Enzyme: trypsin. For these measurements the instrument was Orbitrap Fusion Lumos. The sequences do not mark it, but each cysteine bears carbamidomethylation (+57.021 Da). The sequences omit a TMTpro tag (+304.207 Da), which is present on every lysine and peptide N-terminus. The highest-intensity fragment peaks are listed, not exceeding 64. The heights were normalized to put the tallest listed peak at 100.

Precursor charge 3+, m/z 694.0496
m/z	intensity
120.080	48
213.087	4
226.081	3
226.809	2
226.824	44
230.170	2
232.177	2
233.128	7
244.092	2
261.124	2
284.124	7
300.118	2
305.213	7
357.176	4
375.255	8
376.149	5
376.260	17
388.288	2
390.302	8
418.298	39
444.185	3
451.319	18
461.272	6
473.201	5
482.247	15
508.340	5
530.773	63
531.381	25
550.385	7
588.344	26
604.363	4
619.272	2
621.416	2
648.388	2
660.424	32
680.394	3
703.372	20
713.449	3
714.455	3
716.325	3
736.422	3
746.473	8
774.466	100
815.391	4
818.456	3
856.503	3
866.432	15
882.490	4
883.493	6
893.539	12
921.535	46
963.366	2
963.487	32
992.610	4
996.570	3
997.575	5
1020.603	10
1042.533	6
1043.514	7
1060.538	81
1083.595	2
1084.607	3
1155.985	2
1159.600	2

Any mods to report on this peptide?
No modifications to list.

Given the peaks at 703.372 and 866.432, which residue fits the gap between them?
The separation is 163.060, consistent with tyrosine (Y) at residue mass 163.063.

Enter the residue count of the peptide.
A total of 16 residues.

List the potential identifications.
ILENFVPPYDATAVAR (confidence 0.99)

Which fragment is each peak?
y6+ 588.344 | y7+ 703.372 | y8+ 866.432 | y9+ 963.487 | y9++ 482.247 | y10+ 1060.538 | y10++ 530.773 | y11+ 1159.600 | b1+ 418.298 | b2+ 531.381 | b3+ 660.424 | b4+ 774.466 | b5+ 921.535 | b6+ 1020.603 | y10-H2O+ 1042.533 | y10-NH3+ 1043.514 | a1+ 390.302 | a4+ 746.473 | a5+ 893.539 | a6+ 992.610 | int(EN-H2O) 226.081 | int(PY-CO) 233.128 | int(EN) 244.092 | int(PY) 261.124 | int(LEN) 357.176 | int(PYD) 376.149 | int(PPYD) 473.201 | int(PYDATA) 619.272 | immonium F 120.080 | whole tag 305.213
Probably mixed in: TIESFLSPDAYVK, charge 3, m/z 693.39; its peaks: y1+ 451.319 | y2+ 550.385 | b3+ 648.388 | y3+ 713.449 | b5+ 882.490 | y6+ 996.570 | y7+ 1083.595